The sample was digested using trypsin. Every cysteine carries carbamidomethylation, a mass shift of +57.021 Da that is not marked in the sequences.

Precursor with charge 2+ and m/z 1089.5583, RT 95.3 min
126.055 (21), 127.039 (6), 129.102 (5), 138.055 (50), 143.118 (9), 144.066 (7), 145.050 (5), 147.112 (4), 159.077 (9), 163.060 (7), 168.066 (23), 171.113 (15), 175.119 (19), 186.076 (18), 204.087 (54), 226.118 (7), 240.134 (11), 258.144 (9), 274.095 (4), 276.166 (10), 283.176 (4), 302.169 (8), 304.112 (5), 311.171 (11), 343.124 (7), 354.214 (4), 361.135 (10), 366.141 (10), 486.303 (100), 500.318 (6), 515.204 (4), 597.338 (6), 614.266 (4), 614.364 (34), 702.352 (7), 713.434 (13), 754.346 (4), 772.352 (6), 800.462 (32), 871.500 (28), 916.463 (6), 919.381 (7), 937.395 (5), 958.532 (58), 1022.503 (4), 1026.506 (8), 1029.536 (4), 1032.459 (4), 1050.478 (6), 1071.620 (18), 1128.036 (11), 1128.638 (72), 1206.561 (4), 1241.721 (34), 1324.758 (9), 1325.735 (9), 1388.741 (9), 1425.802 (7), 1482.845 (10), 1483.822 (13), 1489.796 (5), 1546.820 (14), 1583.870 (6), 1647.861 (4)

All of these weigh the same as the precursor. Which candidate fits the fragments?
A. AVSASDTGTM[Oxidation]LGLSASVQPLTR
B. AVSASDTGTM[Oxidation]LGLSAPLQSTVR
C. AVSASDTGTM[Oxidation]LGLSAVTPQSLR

AVSASDTGTM[Oxidation]LGLSASVQPLTR, listed as A. b and y ions matched to peaks: 19 for A, 15 for B and 15 for C.

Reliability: 0.99
Interpreted peaks:
y1	175.119
y2	276.166
y4	486.303
y5	614.364
y6	713.434
y7	800.462
y8	871.500
y9	958.532
y10	1071.620
y11	1128.638
y12	1241.721
y13	1388.741
y14	1489.796
y15	1546.820
y16	1647.861
b2	171.113
b3	258.144
b10	937.395
b11	1050.478
y5-NH3	597.338
y13-CH4SO	1324.758
y14-CH4SO	1425.802
y16-CH4SO	1583.870
y18-H2O(2+)	916.463
b3-H2O	240.134
b4-H2O	311.171
b9-H2O	772.352
b10-H2O	919.381
b11-H2O	1032.459
a2	143.118
SA internal	159.077
QP internal	226.118
SDT internal	304.112
SASD internal	361.135